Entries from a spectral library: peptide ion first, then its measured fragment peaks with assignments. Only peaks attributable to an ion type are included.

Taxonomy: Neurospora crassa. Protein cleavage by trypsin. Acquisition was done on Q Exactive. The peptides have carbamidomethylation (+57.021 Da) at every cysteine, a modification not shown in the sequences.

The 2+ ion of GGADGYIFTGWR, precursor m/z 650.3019
101.072	122	int(GA-CO)
115.051	117	b2
120.081	999	imm(F)
129.066	104	int(GA)
136.076	878	imm(Y)
158.093	145	a3
159.092	226	imm(W)
175.120	468	y1
186.088	207	b3
187.071	103	int(AD)
249.160	187	int(YI-CO)
277.155	86	int(YI)
301.113	96	b4
336.120	77	int(DGY)
344.169	96	y2-NH3
401.193	93	y3-NH3
418.223	247	y3
502.237	101	y4-NH3
519.269	274	y4
666.337	766	y5
779.421	670	y6
942.478	189	y7
999.503	323	y8
1114.532	131	y9
How sure: fairly confident

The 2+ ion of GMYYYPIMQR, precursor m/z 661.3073
104.054	47	imm(M)
136.076	999	imm(Y)
158.093	101	y1-NH3
161.075	65	a2
175.120	484	y1
189.070	87	b2
352.133	114	b3
417.190	65	y3-NH3
434.219	64	y3
627.333	71	y5-NH3
644.360	540	y5
807.413	414	y6
970.483	171	y7
1133.538	54	y8
How sure: confident

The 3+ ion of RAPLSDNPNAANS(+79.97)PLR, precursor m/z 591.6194
112.087	230	imm(R-NH3)
157.109	143	y1-H2O
158.093	202	y1-NH3
175.119	999	y1
385.258	265	y3
438.283	159	b4
568.323	197	y5-H3PO4
639.362	161	y6-H3PO4
640.344	378	b6
710.389	140	y7-H3PO4
737.356	160	b7-NH3
754.389	369	b7
How sure: confident